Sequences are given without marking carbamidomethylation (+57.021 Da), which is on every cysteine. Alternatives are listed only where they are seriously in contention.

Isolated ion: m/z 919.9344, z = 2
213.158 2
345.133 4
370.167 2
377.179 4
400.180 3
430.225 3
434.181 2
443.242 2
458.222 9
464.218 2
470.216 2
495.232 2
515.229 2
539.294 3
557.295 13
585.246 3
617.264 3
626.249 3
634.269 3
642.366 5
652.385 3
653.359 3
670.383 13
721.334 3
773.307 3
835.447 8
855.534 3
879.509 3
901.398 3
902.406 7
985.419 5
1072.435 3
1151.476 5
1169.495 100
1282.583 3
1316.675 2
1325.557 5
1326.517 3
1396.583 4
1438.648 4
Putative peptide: IVTENIPCGTTGTTCSK [90%]
Modified residues: only the fixed ones
Error: -0.4 ppm
Protein: Mucin-5B (MUC5B, Q9HC84)
Position in protein: 937-953
Measured neutral mass: 1837.854 Da
Marked peaks:
213.158  b(2)
443.242  b(4)
458.222  internal TENI
495.232  y(4)
557.295  b(5)
585.246  y(11)^2
653.359  b(6)-NH3
670.383  b(6)
1072.435  y(10)
1151.476  y(11)-H2O
1169.495  y(11)
1282.583  y(12)

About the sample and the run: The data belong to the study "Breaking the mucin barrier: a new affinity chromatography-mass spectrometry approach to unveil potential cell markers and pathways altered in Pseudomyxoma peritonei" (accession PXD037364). Species listed for the study: Homo sapiens and Trypanosoma cruzi cruzi. Proteins were subjected to digestion with trypsin. Mass spectrometer: TripleTOF 6600.